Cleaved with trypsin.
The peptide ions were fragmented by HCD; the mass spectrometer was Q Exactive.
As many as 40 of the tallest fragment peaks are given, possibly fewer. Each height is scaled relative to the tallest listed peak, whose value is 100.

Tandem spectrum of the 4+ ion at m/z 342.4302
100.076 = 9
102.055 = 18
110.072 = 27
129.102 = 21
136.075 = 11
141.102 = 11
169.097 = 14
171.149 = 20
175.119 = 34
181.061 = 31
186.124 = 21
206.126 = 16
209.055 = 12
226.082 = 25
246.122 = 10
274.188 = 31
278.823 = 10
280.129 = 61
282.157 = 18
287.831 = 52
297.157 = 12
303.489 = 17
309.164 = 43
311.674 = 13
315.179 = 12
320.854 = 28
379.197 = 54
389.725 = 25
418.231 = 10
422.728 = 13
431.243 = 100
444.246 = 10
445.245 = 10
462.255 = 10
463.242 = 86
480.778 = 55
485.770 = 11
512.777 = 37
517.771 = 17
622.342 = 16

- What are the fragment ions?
  431.24 is y7-CH4SO 2+, 463.24 is y7 2+, 480.78 is y8-CH4SO 2+, 309.16 is y7 3+, 512.78 is y8 2+, 175.12 is y1, 274.19 is y2, 110.07 is imm. H, 226.08 is b2-H2O, 389.73 is y6 2+, 102.06 is a1, 206.13 is y3 2+, 622.34 is y5, 311.67 is y5 2+

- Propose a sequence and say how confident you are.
  ENVVM(+15.99)RPNHVR
Match probability: 99%
Also possible: nothing close

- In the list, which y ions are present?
  y1, y2, y3, y5, y6, y7 and y8.